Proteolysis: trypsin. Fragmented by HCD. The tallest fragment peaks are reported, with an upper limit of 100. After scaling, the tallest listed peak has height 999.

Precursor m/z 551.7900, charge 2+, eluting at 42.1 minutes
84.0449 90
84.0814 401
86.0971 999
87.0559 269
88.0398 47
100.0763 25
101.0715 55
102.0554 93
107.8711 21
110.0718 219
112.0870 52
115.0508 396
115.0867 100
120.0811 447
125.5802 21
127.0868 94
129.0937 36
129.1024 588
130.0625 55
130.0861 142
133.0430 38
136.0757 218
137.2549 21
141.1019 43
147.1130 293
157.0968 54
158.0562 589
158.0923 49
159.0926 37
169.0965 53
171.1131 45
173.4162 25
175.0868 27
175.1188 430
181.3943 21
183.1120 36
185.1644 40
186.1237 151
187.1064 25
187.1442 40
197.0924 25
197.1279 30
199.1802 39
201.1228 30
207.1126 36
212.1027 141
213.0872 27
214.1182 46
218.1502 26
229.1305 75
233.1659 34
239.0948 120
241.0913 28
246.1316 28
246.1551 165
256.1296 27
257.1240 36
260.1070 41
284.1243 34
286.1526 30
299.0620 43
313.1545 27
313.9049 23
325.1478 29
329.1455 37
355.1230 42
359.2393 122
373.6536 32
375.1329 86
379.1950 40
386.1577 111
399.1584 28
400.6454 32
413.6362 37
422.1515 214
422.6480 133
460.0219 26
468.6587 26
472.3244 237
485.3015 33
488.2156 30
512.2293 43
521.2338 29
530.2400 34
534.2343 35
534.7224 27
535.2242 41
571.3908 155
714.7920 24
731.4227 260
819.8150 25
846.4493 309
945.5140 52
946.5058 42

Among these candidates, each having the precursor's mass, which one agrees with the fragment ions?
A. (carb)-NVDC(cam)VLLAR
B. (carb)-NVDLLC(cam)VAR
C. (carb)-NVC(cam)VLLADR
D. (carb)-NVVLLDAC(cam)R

A fits best. Matched b and y ions per candidate: 10 for A, 7 for B, 5 for C and 5 for D.

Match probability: 0.99
Peak annotations:
175.1188: y(1)
246.1551: y(2)
359.2393: y(3)
472.3244: y(4)
571.3908: y(5)
731.4227: y(6)
846.4493: y(7)
945.5140: y(8)
158.0562: b(1)
257.1240: b(2)
158.0923: y(1)-NH3
355.1230: b(3)-NH3
130.0625: a(1)
229.1305: a(2)
375.1329: internal-VDC(cam)
488.2156: internal-DC(cam)VL
86.0971: Imm-L/I
87.0559: Imm-N
88.0398: Imm-D
112.0870: Imm-R-NH3
133.0430: Imm-C(cam)